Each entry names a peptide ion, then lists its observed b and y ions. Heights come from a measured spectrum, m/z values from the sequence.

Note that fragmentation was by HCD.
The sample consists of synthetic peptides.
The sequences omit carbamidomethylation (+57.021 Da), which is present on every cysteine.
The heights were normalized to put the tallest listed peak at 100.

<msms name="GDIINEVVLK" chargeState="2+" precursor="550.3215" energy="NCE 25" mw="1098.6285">
<MZ>701.4192 814.5033 286.1397 464.2973 260.1969 587.3763 147.1128 359.2653 399.2238 458.3337 927.5873 173.0557 407.7553 840.4462 642.3093 741.3777 953.5302</MZ>
<rel_int>100 75 52 15 11 11 10 10 8 7 7 5 5 3 2 2 1</rel_int>
<annotation>"y6" "y7" "b3" "y8²⁺" "y2" "y5" "y1" "y3" "b4" "y4" "y8" "b2" "y7²⁺" "b8" "b6" "b7" "b9"</annotation>
</msms>

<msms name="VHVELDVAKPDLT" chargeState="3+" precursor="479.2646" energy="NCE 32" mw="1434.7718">
<MZ>237.1346 120.0655 693.3566 336.2030 465.2456 445.2293 644.3614 863.4622 578.3297 602.3220 792.4250 573.3243 743.4298 233.1496 347.1819 658.8641</MZ>
<rel_int>100 80 64 42 39 32 27 23 21 17 16 13 6 3 3 3</rel_int>
<annotation>"b2" "y1" "b6" "b3" "b4" "y4" "y6" "b8" "b5" "b11²⁺" "b7" "y5" "y7" "y2" "b6²⁺" "b12²⁺"</annotation>
</msms>

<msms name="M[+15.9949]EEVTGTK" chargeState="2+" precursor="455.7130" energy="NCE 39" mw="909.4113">
<MZ>406.2296 147.1128 305.1819 248.1605 505.2980 634.3406 763.3832 277.0853</MZ>
<rel_int>100 84 65 32 30 18 11 9</rel_int>
<annotation>"y4" "y1" "y3" "y2" "y5" "y6" "y7" "b2"</annotation>
</msms>

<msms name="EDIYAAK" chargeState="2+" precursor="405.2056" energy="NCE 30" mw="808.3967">
<MZ>452.2504 289.1870 218.1499 147.1128 565.3344 245.0768 680.3614 283.1708</MZ>
<rel_int>100 78 56 45 20 10 8 3</rel_int>
<annotation>"y4" "y3" "y2" "y1" "y5" "b2" "y6" "y5²⁺"</annotation>
</msms>

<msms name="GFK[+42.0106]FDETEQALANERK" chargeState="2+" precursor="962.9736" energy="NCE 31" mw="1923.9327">
<MZ>375.2027 1550.7445 1403.6761 1159.6066 617.3365 1288.6492 929.5163 1058.5588 801.4577 730.4206 546.2994 860.9286 303.2139 775.8759 205.0972 432.2565 934.4629 522.2711 867.3883 1195.5266 644.8282 766.3406 147.1128 637.2980 702.3417 996.4309 1720.8501 1622.7333</MZ>
<rel_int>100 61 60 46 42 38 36 36 35 33 24 23 14 13 11 8 5 4 4 4 3 3 2 2 2 2 2 1</rel_int>
<annotation>"b3" "y13" "y12" "y10" "y5" "y11" "y8" "y9" "y7" "y6" "y4" "y14²⁺" "y2" "y13²⁺" "b2" "y3" "y15²⁺" "b4" "b7" "b10" "y11²⁺" "b6" "y1" "b5" "y12²⁺" "b8" "y14" "b14"</annotation>
</msms>

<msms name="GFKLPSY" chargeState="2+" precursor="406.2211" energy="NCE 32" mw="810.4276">
<MZ>182.0812 366.1660 446.2762 269.1132 607.3450 333.1921 205.0972 479.2500 543.3289 630.3610 272.1681</MZ>
<rel_int>100 86 70 32 23 12 8 8 6 4 3</rel_int>
<annotation>"y1" "y3" "b4" "y2" "y5" "b3" "b2" "y4" "b5" "b6" "b5²⁺"</annotation>
</msms>

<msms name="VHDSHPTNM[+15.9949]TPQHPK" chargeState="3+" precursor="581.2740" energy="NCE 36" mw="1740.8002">
<MZ>244.1656 237.1346 606.3358 576.2525 147.1128 381.2245 352.1616 439.1936 1166.5623 583.7848 707.3835 854.4189 753.3437 303.6715 444.7016 968.4619</MZ>
<rel_int>100 54 44 21 18 18 17 13 13 8 8 8 7 6 6 6</rel_int>
<annotation>"y2" "b2" "y5" "b5" "y1" "y3" "b3" "b4" "y10" "y10²⁺" "y6" "y7" "y13²⁺" "y5²⁺" "b8²⁺" "y8"</annotation>
</msms>

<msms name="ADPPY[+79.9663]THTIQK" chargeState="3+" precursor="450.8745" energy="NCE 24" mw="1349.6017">
<MZ>582.7761 534.2497 187.0713 147.1128 275.1714 489.3031 388.2554 1067.4922</MZ>
<rel_int>100 22 14 2 2 2 1 1</rel_int>
<annotation>"y9²⁺" "y8²⁺" "b2" "y1" "y2" "y4" "y3" "y8"</annotation>
</msms>

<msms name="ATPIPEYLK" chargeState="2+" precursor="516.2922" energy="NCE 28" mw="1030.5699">
<MZ>649.3555 430.2498 859.4924 173.0921 325.1814 762.4396 423.2602 480.7737 147.1128 270.1448</MZ>
<rel_int>100 70 48 18 4 4 3 3 1 1</rel_int>
<annotation>"y5" "y7²⁺" "y7" "b2" "y5²⁺" "y6" "y3" "y8²⁺" "y1" "b3"</annotation>
</msms>